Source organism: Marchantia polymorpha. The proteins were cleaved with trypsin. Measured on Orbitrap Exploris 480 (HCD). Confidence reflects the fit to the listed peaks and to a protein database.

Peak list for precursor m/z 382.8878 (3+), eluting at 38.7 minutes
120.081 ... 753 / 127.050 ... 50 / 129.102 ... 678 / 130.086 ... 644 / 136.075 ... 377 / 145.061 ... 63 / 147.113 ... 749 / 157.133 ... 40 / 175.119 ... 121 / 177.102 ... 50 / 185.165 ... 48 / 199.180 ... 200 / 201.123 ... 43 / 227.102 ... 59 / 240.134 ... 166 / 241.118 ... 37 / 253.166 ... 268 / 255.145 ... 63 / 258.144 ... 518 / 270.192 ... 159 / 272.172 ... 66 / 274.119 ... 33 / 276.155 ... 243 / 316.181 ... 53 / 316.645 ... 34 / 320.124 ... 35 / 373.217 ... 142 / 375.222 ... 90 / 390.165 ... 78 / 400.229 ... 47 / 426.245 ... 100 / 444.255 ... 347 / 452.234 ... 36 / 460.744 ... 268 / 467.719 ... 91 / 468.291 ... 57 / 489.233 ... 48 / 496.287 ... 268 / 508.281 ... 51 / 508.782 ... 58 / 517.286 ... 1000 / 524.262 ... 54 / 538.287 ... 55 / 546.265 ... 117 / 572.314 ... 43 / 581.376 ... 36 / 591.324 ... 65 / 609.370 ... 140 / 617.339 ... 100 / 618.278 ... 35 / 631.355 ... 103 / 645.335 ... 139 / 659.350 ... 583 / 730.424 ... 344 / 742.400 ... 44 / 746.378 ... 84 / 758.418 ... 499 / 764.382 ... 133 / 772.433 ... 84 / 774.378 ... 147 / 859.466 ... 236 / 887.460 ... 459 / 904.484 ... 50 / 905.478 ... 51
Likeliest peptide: IIRPEYVEK 99%
PTMs: none
Molecular formula: C53H87N13O15
Theoretical neutral mass: 1145.6445 Da
Error: -2.5 ppm
Share of listed intensity explained: 50%
Bond coverage: 7 of 8
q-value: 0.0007
Observed mass: 1145.642 Da
Order taken from the database: P4-E5
Ions assigned:
y1-H2O 129.102
y1-NH3 130.086
immonium Y 136.075
y1 147.113
a2 199.180
y2-H2O 258.144
y2 276.155
y3 375.222
internal-PEY 390.165
y7-NH3²⁺ 452.234
y7²⁺ 460.744
internal-PEYV 489.233
internal-IRPE 496.287
y8-H2O²⁺ 508.281
y8-H2O²⁺ M+1 508.782
y8²⁺ 517.286
y4 538.287
internal-RPEY 546.265
a5 581.376
b5 609.370
internal-PEYVE 618.278
y6 764.382
b6 772.433